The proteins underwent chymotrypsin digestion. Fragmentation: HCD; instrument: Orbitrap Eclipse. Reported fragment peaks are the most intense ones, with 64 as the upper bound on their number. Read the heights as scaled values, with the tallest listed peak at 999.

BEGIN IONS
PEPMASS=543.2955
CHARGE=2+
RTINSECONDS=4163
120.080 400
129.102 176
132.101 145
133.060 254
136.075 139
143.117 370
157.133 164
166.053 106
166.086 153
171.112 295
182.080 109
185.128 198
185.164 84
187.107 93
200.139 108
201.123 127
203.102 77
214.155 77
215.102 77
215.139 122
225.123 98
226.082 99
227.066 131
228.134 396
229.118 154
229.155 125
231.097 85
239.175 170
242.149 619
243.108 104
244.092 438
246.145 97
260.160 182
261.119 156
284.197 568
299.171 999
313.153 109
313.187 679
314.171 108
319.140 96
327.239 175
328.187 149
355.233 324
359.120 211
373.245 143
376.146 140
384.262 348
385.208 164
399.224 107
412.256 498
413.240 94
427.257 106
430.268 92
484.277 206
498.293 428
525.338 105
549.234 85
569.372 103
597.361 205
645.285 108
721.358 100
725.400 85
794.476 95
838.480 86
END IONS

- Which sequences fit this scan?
  VAIVDVIDQN (confidence 0.99)

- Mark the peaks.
  y1 133.060 | y2 261.119 | y3 376.146 | b2 171.112 | b3 284.197 | b5 498.293 | b6 597.361 | y2-H2O 243.108 | y2-NH3 244.092 | y3-NH3 359.120 | a2 143.117 | internal VDV 314.171 | internal IVD 328.187 | internal AIVD 399.224 | internal IVDV 427.257

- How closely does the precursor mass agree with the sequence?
  Referenced to the computed m/z of 543.2955, the error is 0.0 ppm.

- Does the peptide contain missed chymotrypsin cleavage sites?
  The peptide contains none.

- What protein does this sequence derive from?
  Large ribosomal subunit protein eL14 (RPL14, P50914), residues 25 to 34.

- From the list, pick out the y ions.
  y1, y2 and y3.